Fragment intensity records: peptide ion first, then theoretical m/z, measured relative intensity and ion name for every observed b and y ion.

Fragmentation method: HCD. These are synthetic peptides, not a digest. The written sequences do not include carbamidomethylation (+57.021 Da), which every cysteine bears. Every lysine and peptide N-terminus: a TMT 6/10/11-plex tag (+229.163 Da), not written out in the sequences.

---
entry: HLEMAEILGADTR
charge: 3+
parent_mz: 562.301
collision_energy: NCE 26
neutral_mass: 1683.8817
Mz: [276.167, 305.182, 316.672, 367.229, 370.702, 373.214, 391.194, 406.220, 462.231, 470.742, 480.313, 519.252, 527.284, 583.826, 609.356, 612.336, 632.336, 740.396, 745.420, 811.433, 874.463, 940.476, 945.500, 1053.560, 1076.541]
y: [22, 10, 6, 3, 21, 1, 3, 23, 8, 100, 3, 81, 27, 2, 12, 2, 48, 7, 15, 8, 9, 41, 4, 12, 2]
ann: ["y2", "b3^2+", "y6^2+", "b1", "b4^2+", "y7^2+", "y3", "b5^2+", "y4", "b6^2+", "b2", "y5", "b7^2+", "b8^2+", "b3", "b9^2+", "y6", "b4", "y7", "b5", "y8", "b6", "y9", "b7", "y10"]

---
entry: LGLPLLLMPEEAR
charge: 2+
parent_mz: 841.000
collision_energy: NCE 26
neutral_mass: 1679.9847
Mz: [175.119, 246.156, 343.254, 375.199, 400.276, 513.360, 584.823, 601.294, 610.413, 723.497, 732.334, 836.581, 845.419, 949.665, 958.503, 1071.587, 1080.705, 1168.639, 1306.801, 1338.745, 1435.843, 1506.880]
y: [9, 29, 24, 9, 14, 100, 2, 12, 2, 9, 11, 11, 10, 18, 6, 3, 25, 96, 6, 23, 16, 6]
ann: ["y1", "y2", "b1", "y3", "b2", "b3", "y10^2+", "y5", "b4", "b5", "y6", "b6", "y7", "b7", "y8", "y9", "b8", "y10", "b10", "y12", "b11", "b12"]

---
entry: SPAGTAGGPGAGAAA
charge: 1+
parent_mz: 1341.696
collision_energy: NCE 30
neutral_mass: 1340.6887
Mz: [317.202, 485.292, 514.262, 542.314, 571.283, 628.305, 643.361, 714.398, 771.420, 828.441, 982.516, 1025.501, 1053.553, 1110.574, 1181.611, 1252.648]
y: [49, 28, 45, 22, 23, 21, 50, 70, 57, 100, 27, 87, 44, 32, 34, 35]
ann: ["b1", "b3", "y7", "b4", "y8", "y9", "b5", "b6", "b7", "b8", "b10", "y14", "b11", "b12", "b13", "b14"]

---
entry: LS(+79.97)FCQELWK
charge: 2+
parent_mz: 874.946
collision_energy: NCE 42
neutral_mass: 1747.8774
Mz: [343.254, 376.276, 510.253, 562.355, 675.439, 804.482, 932.540, 1092.571, 1239.639]
y: [55, 100, 3, 82, 35, 17, 8, 10, 4]
ann: ["b1", "y1", "b2", "y2", "y3", "y4", "y5", "y6", "y7"]

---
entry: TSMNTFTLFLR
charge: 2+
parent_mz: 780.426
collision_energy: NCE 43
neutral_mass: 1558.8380
Mz: [175.119, 288.203, 331.218, 418.250, 435.271, 549.290, 663.333, 764.381, 796.472, 897.519, 911.449, 1012.497, 1125.581, 1142.603, 1229.635]
y: [100, 13, 27, 52, 12, 27, 58, 62, 6, 11, 31, 33, 10, 9, 13]
ann: ["y1", "y2", "b1", "b2", "y3", "b3", "b4", "b5", "y6", "y7", "b6", "b7", "b8", "y9", "y10"]

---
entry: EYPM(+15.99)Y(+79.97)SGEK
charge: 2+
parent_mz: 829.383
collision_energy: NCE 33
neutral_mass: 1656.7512
Mz: [359.213, 376.276, 505.318, 522.276, 562.340, 568.748, 619.329, 649.372, 650.280, 892.401, 1009.394, 1136.490, 1282.490, 1299.553]
y: [91, 33, 7, 100, 11, 14, 4, 10, 7, 9, 2, 20, 4, 7]
ann: ["b1", "y1", "y2", "b2", "y3", "y7^2+", "b3", "y4", "y8^2+", "y5", "b5", "y7", "b8", "y8"]

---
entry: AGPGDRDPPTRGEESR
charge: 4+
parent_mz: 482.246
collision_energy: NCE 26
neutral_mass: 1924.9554
Mz: [262.151, 358.229, 392.219, 433.885, 449.733, 450.576, 466.233, 498.259, 512.597, 514.760, 555.611, 572.273, 577.258, 584.622, 627.330]
y: [9, 1, 1, 6, 94, 2, 1, 1, 2, 100, 20, 1, 2, 2, 3]
ann: ["y2", "b2", "b6^2+", "y11^3+", "b7^2+", "b11^3+", "y8^2+", "b8^2+", "b13^3+", "y9^2+", "b14^3+", "y10^2+", "y5", "b15^3+", "b5"]